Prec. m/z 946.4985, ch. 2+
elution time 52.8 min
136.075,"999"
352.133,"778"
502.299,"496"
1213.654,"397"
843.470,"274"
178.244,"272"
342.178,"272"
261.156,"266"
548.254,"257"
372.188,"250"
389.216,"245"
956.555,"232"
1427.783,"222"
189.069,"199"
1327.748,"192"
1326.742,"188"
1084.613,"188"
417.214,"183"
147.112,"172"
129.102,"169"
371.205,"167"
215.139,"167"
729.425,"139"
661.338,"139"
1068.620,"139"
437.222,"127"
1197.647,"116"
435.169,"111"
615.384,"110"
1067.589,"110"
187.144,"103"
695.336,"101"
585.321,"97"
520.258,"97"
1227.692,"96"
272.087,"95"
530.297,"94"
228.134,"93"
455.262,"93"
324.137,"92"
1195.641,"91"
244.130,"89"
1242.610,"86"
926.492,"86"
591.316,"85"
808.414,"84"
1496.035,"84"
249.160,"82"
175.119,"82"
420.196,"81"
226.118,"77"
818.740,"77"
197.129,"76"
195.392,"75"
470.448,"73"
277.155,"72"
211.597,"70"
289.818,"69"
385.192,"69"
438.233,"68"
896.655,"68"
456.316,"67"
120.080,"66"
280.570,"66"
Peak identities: 129.10 y1-H2O, 136.08 immonium Y, 147.11 y1, 187.14 internal LT-CO, 189.07 b2, 197.13 internal LT-H2O, 215.14 internal LT, 228.13 internal IN, 244.13 y2-NH3, 249.16 internal YL-CO, 261.16 y2, 277.16 internal YL, 324.14 a3, 342.18 internal INN, 352.13 b3, 371.21 y3-H2O, 372.19 y3-NH3, 389.22 y3, 455.26 internal INNI, 502.30 y4, 548.25 b5-H2O, 615.38 y5, 661.34 b6-H2O, 729.43 y6, 843.47 y7, 956.56 y8, 1067.59 y9-NH3, 1084.61 y9, 1195.64 y10-H2O, 1213.65 y10, 1326.74 y11, 1327.75 y11 13C, 1427.78 y12
Possible peptides:
1) MGYLTIEQINNILQNK	confident
Molecular formula: C83H138N22O26S | Precursor error: -2.6 ppm | Explained intensity: 71% | Neutral mass: 1890.982 Da | Residues whose order the peaks leave open: M1-G2

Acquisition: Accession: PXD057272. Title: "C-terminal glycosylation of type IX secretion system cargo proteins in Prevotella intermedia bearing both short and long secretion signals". Derived from Prevotella intermedia ATCC 25611 = DSM 20706. Sample conditions: strain: ATCC 25611; medium: brain-heart infusion and tryptic soy broth with hemin, vitamin K and cysteine; time: 24 h growth. Protein digestion was performed with trypsin. Mass spectrometer used: Orbitrap Fusion Lumos.